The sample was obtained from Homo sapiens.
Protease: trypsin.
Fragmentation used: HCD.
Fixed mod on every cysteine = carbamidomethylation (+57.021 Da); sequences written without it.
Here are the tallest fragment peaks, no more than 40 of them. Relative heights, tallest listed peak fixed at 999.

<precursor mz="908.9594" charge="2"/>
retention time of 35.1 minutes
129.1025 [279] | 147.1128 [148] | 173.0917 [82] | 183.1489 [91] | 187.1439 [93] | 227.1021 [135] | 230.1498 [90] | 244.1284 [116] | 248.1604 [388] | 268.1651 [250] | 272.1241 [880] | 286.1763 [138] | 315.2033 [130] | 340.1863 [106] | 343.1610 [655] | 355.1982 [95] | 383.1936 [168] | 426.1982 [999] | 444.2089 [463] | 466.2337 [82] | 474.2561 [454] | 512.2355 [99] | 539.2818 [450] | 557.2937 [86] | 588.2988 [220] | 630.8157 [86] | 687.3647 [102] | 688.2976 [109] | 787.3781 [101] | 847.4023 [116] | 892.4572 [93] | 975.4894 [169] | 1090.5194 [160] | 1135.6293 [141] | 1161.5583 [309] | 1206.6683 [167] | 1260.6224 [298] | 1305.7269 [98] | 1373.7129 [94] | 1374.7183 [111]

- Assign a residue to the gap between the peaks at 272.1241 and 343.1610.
  gap=71.0369; residue=alanine (A); residue mass=71.0371

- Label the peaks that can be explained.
  147.11 [y1 +K], 248.16 [y2 +T], 474.26 [y4 +PE], 588.30 [y5 +N], 687.36 [y6 +V], 847.40 [y7 +C], 975.49 [y8 +K], 1090.52 [y9 +D], 1161.56 [y10 +A], 1260.62 [y11 +V], 630.82 [y11++], 1373.71 [y12 +I], 272.12 [b2 +(carb)-DI], 343.16 [b3 +A], 444.21 [b4 +T], 557.29 [b5 +I], 129.10 [y1-H2O], 230.15 [y2-H2O], 426.20 [b4-H2O], 539.28 [b5-H2O], 244.13 [a2], 173.09 [int. AT], 227.10 [int. PE], 268.17 [int. IAT-H2O], 286.18 [int. IAT], 1374.72 [y12 iso1]

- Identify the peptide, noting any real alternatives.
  {"(carb)-DIATIVADKCVNPETK": "99%"}